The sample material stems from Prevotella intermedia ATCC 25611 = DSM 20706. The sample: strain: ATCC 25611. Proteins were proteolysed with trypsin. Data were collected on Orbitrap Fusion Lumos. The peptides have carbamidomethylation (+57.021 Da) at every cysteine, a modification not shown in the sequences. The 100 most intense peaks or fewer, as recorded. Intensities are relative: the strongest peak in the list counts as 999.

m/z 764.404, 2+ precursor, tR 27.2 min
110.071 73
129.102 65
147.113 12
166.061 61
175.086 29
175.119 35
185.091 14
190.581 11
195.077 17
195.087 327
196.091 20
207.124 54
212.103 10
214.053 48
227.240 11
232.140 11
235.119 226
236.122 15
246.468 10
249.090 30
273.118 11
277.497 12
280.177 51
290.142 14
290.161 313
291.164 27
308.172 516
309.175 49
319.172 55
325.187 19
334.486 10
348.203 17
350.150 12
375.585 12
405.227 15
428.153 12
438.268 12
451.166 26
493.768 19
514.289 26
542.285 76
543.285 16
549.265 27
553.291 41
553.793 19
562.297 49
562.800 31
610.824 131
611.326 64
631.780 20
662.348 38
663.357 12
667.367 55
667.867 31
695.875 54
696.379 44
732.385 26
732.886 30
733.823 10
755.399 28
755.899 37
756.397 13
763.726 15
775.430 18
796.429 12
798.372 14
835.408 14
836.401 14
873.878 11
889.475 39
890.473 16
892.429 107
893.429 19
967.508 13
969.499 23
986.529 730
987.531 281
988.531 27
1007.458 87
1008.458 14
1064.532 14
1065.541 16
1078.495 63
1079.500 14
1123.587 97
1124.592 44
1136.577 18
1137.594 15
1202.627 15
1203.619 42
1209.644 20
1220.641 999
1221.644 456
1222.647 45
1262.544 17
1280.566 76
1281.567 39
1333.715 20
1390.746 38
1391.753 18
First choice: HGIPHPNIITESGR
Conf.: 0.99
Not ruled out: none close
Modifications: none | Bond coverage: 12 of 13 | Observed mass: 1526.793 Da
Peak assignments: 1220.641 y11, 986.529 y9, 308.172 b3, 1221.644 y11 13C, 195.087 b2, 290.161 b3-H2O, 987.531 y9 13C, 235.119 internal-PH, 610.824 y11++, 1123.587 y10, 542.285 b5, 110.071 Imm-H, 611.326 y11++ 13C, 667.367 y12++, 319.172 y3, 207.124 internal-PH-CO, 695.875 y13++, 280.177 a3, 309.175 b3 13C, 562.297 y10++, 1222.647 y11 13C2, 1124.592 y10 13C, 696.379 y13++ 13C, 1203.619 y11-NH3, 553.291 y10-H2O++, 889.475 y8, 1390.746 y13, 662.348 y6, 755.899 precursor-NH3++, 175.119 y1, 667.867 y12++ 13C, 562.800 y10++ 13C, 755.399 precursor-H2O++, 291.164 b3-H2O 13C, 988.531 y9 13C2, 549.265 y5, 514.289 a5, 969.499 y9-NH3, 1209.644 b11, 1333.715 y12, 196.091 b2 13C, 493.768 y9++, 325.187 internal-PNI, 553.793 y10-H2O++ 13C, 775.430 y7, 1391.753 y13 13C, 348.203 internal-IPH, 543.285 b5 13C, 890.473 y8 13C, 405.227 b4, 236.122 internal-PH 13C, 1202.627 y11-H2O, 756.397 precursor-NH3++ 13C, 663.357 y6 13C, 232.140 y2, 212.103 internal-PN